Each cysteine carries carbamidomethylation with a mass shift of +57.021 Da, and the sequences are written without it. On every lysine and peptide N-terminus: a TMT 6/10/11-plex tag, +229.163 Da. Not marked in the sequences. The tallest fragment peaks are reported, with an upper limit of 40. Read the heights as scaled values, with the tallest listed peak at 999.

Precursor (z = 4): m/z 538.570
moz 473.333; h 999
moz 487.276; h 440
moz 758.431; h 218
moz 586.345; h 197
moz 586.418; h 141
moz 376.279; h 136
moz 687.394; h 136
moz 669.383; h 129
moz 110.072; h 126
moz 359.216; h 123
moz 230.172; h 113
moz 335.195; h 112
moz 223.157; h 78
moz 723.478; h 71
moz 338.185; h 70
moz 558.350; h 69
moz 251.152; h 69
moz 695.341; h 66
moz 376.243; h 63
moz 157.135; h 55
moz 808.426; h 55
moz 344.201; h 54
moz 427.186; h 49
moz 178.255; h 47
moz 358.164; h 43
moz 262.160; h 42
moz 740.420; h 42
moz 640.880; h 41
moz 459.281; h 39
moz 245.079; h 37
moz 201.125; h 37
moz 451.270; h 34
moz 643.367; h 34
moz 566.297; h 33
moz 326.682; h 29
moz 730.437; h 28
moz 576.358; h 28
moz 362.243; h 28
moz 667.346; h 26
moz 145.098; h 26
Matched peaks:
| m/z | ion |
|---|---|
| 110.072 | Imm-H |
| 201.125 | int. VT |
| 223.157 | int. LH-CO |
| 230.172 | tag ion |
| 245.079 | int. ED |
| 251.152 | int. LH |
| 338.185 | int. SLH |
| 358.164 | int. IED |
| 359.216 | b1 |
| 362.243 | y4++ |
| 376.279 | y1 |
| 451.270 | int. ISLH |
| 459.281 | a2 |
| 473.333 | y2 |
| 487.276 | b2 |
| 558.350 | a3 |
| 576.358 | y8++ |
| 586.345 | b3 |
| 586.418 | y3 |
| 640.880 | y9++ |
| 669.383 | b4-H2O |
| 687.394 | b4 |
| 723.478 | y4 |
| 730.437 | a5 |
| 740.420 | b5-H2O |
| 758.431 | b5 |
Call: EQVTAIEDISLHIPK, probability 99%
Modified residues: only the fixed ones | Calculated monoisotopic mass: 2150.2353 Da | Intensity explained: 83% | Bonds covered: 11 of 14 | Taxon: Desulfitobacterium hafniense | Precursor neutral mass: 2150.251 Da | Order not shown by the fragments: D8-L11

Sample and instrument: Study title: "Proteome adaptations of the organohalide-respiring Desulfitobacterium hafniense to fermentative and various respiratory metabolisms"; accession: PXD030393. The sample is from Desulfitobacterium hafniense DCB-2. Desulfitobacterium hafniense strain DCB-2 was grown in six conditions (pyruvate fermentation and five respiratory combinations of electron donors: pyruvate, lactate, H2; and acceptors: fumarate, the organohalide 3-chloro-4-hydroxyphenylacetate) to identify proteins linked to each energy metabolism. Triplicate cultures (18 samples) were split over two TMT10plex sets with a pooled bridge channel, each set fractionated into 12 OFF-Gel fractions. Recorded for this sample: strain: DCB-2; material: cells; extract: OFF-Gel peptide fraction; fraction: 02. The sample was digested using trypsin. Spectra from Orbitrap Fusion Lumos, fragmentation method HCD.